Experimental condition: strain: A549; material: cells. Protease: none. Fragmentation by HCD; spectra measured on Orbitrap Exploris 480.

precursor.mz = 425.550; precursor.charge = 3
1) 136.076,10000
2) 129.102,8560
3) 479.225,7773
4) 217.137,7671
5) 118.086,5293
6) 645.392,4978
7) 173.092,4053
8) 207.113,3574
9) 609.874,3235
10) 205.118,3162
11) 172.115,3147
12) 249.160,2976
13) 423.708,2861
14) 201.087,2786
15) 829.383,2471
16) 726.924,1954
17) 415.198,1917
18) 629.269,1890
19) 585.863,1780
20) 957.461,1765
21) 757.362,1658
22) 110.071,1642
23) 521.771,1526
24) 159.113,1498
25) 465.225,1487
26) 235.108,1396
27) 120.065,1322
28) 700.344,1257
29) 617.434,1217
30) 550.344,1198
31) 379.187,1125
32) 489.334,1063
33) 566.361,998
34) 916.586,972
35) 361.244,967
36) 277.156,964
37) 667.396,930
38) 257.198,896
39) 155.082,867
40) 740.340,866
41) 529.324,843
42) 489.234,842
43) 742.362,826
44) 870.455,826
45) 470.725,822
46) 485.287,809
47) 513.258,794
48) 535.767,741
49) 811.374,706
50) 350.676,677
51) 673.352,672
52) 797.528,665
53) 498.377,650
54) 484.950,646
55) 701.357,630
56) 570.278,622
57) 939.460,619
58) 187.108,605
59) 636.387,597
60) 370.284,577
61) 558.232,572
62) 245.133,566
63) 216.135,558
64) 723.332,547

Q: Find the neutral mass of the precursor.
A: Evaluating 3 × (m/z − 1.00728) gives 1273.628 Da.

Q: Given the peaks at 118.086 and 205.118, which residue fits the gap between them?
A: The two peaks differ by 87.032; this matches serine (S), residue mass 87.032.

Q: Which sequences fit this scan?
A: {"AEKAYHEQLSV": "99%"}

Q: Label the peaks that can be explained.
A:
110.071,Imm-H
118.086,y1
136.076,Imm-Y
173.092,a2
187.108,y2-H2O
201.087,b2
205.118,y2
350.676,b6++
415.198,b7++
465.225,y8-NH3++
479.225,b8++
535.767,b9++
558.232,int. YHEQ
570.278,b10-H2O++
700.344,b6
811.374,b7-H2O
829.383,b7

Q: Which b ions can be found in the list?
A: b2, b6, b7, b8 and b9.

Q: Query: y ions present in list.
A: y1 and y2.